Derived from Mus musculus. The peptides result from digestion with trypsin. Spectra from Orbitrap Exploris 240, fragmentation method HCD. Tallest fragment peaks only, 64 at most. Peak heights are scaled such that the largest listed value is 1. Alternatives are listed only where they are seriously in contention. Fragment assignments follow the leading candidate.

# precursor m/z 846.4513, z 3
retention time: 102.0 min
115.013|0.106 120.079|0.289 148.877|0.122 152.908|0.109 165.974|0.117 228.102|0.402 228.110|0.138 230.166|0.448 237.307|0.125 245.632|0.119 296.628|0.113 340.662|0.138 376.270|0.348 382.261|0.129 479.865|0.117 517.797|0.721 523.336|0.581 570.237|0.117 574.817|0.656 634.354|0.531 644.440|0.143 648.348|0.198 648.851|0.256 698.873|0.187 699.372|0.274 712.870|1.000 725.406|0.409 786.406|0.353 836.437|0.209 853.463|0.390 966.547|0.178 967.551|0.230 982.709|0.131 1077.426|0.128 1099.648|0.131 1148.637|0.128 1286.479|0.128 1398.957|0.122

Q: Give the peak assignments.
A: {"y1": 376.270, "y2": 523.336, "y3": 725.406, "y4": 853.463, "y5": 966.547, "b2": 644.440, "b5++": 517.797, "b6": 1148.637, "b6++": 574.817, "b7++": 648.348, "b8++": 712.870, "b9++": 786.406, "y4-NH3": 836.437, "Imm-F": 120.079, "intact tag": 230.166, "b7++ M+1": 648.851}

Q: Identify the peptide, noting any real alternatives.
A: (tmt)-GK(tmt)FQDNFEFIQW(ox)FK(tmt) (confidence 90%)